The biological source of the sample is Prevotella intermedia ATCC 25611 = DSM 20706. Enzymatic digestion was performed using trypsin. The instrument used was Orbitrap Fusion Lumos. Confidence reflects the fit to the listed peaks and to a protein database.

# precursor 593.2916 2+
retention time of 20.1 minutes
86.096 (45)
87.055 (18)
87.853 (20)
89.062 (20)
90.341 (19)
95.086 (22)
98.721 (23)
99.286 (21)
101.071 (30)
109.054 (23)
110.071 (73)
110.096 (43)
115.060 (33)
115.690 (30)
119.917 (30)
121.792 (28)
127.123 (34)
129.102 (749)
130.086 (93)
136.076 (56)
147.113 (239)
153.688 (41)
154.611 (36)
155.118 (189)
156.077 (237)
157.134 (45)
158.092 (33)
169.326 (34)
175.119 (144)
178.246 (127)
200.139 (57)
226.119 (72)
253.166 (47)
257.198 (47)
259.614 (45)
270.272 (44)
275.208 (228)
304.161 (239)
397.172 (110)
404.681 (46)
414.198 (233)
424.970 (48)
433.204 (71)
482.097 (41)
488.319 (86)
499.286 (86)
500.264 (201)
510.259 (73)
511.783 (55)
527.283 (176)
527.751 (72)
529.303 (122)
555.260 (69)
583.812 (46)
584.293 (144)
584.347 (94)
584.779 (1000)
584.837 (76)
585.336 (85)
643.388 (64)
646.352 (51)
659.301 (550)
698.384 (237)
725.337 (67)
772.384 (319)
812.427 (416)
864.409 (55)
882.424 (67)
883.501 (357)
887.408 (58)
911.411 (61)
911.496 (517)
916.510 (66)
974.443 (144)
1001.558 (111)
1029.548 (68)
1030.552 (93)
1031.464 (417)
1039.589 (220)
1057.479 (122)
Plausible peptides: {"[+26.0157]-KGSDIPEEER": 0.80}
Ions assigned: parent-NH3²⁺ (584.78) | y5 (659.30) | y9 (1031.46) | y6 (772.38) | y2 (304.16) | b4 (414.20) | b1 (155.12) | b5 (527.28) | y8 (974.44) | y1 (175.12) | b4-NH3 (397.17) | a5 (499.29) | b5-NH3 (510.26) | y3 (433.20) | b8 (882.42) | y7 (887.41) | b8-H2O (864.41) | immonium L/I (86.10) | a1 (127.12) | y1-NH3 (158.09)